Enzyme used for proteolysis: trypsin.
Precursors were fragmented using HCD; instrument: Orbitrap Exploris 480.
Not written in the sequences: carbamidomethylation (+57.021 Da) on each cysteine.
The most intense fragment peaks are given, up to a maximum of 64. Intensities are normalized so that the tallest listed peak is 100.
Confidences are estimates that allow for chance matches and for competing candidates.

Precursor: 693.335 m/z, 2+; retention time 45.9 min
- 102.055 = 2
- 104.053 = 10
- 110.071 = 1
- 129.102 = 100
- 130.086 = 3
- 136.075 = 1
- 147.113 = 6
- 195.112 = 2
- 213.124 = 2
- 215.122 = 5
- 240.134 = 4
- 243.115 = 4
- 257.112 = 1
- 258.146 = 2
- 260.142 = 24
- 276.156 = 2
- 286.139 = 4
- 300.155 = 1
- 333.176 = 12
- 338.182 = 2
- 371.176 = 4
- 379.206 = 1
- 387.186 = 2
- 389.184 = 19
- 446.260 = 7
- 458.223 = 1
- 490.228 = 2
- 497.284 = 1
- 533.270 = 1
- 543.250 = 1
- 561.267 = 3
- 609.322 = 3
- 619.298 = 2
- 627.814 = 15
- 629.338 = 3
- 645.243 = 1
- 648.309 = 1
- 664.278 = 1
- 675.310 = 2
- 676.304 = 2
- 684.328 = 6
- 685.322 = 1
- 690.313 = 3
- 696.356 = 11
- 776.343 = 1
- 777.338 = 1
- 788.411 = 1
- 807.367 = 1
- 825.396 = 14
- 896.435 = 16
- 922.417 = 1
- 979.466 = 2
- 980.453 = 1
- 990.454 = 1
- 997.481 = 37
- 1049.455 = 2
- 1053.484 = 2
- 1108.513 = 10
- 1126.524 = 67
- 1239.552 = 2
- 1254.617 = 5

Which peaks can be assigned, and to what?
y1 (147.113), y2 (276.156), y3 (333.176), y4 (446.260), y5 (609.322), y6 (696.356), y7 (825.396), y8 (896.435), y9 (997.481), y10 (1126.524), y11 (1254.617), y11++ (627.814), b2 (260.142), b3 (389.184), b4 (490.228), b5 (561.267), b6 (690.313), b7 (777.338), b9 (1053.484), b11 (1239.552), y1-H2O (129.102), y1-NH3 (130.086), y2-H2O (258.146), y9-H2O (979.466), y9-NH3 (980.453), y10-H2O (1108.513), y11-NH3++ (619.298), b2-NH3 (243.115), b3-H2O (371.176), a5 (533.270), precursor-H2O++ (684.328), int. LGE (300.155), imm(E) (102.055), imm(M) (104.053), imm(Y) (136.075)

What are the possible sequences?
MKETAESYLGEK [99%]

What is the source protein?
Chaperone protein DnaK (dnaK, Q1MN11, Rhizobium johnstonii), residues 123 to 134 (not unique: other genes encoding it, 1).

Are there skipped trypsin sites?
Yes; the enzyme missed 1, after K2.

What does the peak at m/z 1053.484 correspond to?
The ion b9 gives the peak at m/z 1053.484; it corresponds to the first 9 residues (MKETAESYL), charge 1+.